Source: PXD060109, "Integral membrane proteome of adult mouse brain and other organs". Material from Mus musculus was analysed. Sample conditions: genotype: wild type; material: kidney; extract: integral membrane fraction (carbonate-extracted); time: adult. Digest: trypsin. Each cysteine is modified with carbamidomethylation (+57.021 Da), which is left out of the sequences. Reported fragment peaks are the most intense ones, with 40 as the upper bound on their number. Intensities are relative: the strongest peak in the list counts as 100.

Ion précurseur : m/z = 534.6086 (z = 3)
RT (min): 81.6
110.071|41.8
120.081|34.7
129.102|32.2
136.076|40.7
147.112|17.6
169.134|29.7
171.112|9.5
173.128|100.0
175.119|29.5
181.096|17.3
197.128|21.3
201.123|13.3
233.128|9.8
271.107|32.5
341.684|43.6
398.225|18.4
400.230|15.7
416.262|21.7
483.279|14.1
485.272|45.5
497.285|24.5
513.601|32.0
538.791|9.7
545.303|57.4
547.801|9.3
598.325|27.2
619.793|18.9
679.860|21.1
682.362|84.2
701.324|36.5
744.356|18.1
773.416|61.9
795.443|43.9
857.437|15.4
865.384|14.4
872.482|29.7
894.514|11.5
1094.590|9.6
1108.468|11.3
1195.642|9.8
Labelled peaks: 682.362 y5; 545.303 y4; 795.443 y6; 341.684 y5 2+; 110.071 H immonium; 136.076 Y immonium; 175.119 y1; 416.262 y3; 398.225 y6 2+; 181.096 b2-CH4SO; 483.279 y8 2+; 894.514 y7; 538.791 y9-NH3 2+
Ranked matches:
* M[Oxidation]PYTQAVIHEIQR (confidence 0.99)
Formula: C70H112N20O21S
Theoretical neutral mass: 1600.8032 Da
Precursor error: +0.5 ppm
Taxon: Mus musculus
Order taken from the database: M1-Q5, I11-Q12